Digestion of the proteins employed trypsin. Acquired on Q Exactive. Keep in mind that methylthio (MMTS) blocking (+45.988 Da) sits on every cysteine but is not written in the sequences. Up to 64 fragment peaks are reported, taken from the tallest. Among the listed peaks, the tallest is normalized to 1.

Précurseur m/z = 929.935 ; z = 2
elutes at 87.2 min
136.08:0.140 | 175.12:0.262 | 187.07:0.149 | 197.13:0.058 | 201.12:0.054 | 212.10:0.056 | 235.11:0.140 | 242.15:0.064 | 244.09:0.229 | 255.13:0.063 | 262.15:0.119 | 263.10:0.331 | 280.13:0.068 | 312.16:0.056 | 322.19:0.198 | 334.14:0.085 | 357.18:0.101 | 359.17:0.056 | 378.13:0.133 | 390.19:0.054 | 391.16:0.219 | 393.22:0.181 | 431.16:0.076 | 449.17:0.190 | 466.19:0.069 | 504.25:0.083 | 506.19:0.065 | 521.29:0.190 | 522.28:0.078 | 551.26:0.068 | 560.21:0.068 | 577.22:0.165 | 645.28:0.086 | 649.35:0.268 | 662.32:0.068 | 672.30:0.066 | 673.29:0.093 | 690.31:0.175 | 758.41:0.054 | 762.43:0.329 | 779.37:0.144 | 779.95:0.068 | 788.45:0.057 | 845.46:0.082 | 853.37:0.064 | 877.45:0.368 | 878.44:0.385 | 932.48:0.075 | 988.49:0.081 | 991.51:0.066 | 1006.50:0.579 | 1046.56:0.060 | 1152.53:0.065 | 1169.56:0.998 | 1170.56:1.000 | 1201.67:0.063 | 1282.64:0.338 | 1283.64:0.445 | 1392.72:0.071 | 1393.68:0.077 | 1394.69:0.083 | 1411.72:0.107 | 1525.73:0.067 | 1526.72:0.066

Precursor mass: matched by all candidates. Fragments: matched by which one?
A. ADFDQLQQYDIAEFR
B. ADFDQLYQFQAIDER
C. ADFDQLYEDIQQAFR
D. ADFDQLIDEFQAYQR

C, sequence ADFDQLYEDIQQAFR.

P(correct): 99%
Peak annotations: {"175.12": "y(1) +R", "322.19": "y(2) +F", "393.22": "y(3) +A", "521.29": "y(4) +Q", "649.35": "y(5) +Q", "762.43": "y(6) +I", "877.45": "y(7) +D", "1006.50": "y(8) +E", "1169.56": "y(9) +Y", "1282.64": "y(10) +L", "1525.73": "y(12) +DQ", "187.07": "b(2) +AD", "334.14": "b(3) +F", "449.17": "b(4) +D", "577.22": "b(5) +Q", "690.31": "b(6) +L", "853.37": "b(7) +Y", "504.25": "y(4)-NH3", "988.49": "y(8)-H2O", "1152.53": "y(9)-NH3", "1393.68": "y(11)-NH3", "431.16": "b(4)-H2O", "672.30": "b(6)-H2O", "673.29": "b(6)-NH3", "235.11": "internal-DF-CO", "242.15": "internal-QL", "244.09": "internal-DQ", "263.10": "internal-DF", "357.18": "internal-DQL", "378.13": "internal-DFD", "391.16": "internal-FDQ", "506.19": "internal-DFDQ", "136.08": "Y immonium", "1170.56": "y(9) isotope", "1283.64": "y(10) isotope", "1394.69": "y(11)-NH3 isotope"}